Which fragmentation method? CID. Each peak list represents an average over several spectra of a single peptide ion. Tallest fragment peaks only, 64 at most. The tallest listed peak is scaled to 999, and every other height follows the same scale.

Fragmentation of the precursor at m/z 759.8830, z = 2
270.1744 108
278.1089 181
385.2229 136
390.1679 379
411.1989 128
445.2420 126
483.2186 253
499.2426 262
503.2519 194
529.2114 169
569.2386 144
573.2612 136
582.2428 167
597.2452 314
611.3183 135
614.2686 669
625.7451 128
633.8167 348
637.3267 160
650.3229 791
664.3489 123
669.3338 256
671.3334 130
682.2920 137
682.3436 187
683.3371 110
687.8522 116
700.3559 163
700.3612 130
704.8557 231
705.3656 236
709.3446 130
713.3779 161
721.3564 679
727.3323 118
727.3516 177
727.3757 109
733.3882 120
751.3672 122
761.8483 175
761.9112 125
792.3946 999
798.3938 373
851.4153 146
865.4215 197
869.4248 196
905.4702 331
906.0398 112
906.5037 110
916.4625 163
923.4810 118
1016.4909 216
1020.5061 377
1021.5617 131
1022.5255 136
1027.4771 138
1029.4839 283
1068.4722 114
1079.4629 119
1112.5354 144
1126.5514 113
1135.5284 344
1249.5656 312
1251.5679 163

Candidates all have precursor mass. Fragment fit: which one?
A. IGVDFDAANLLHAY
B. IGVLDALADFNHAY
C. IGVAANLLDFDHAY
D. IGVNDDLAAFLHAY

D, which is IGVNDDLAAFLHAY. Ion matches (b and y): 8 for A, 5 for B, 5 for C and 18 for D.

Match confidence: almost certain, 99%
Matched peaks: 390.1679 is y3 | 503.2519 is y4 | 650.3229 is y5 | 721.3564 is y6 | 792.3946 is y7 | 905.4702 is y8 | 1020.5061 is y9 | 1135.5284 is y10 | 1249.5656 is y11 | 270.1744 is b3 | 499.2426 is b5 | 614.2686 is b6 | 727.3516 is b7 | 798.3938 is b8 | 869.4248 is b9 | 1016.4909 is b10 | 633.8167 is b12 2+ | 669.3338 is b13 2+ | 597.2452 is b6-NH3 | 709.3446 is b7-H2O | 851.4153 is b9-H2O | 1112.5354 is b11-NH3 | 751.3672 is p-NH3 2+